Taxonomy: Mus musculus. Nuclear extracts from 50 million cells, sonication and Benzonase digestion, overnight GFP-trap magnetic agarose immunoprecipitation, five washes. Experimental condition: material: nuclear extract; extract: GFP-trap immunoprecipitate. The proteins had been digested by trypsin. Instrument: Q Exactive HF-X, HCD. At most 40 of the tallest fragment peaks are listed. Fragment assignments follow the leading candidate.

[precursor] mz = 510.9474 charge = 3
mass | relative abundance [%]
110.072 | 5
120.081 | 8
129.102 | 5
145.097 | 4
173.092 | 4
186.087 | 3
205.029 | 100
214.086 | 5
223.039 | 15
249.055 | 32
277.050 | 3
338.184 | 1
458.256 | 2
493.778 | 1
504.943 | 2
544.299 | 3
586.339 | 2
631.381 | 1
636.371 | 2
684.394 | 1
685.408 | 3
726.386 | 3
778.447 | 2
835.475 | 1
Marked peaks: {"631.381": "y6", "778.447": "y7", "458.256": "y8^2+", "493.778": "y9^2+", "544.299": "y10^2+", "129.102": "y1-18", "504.943": "precursor-18^3+", "110.072": "Imm-H", "120.081": "Imm-F"}
Sequence: QTTITAHFTKGPTK
Match confidence: highly likely
Formula: C68H111N19O21
Explained intensity: 14%
Cleavages seen: 5 of 13
Neutral mass: 1529.820 Da
Order taken from the database: Q1-I4, T9-K14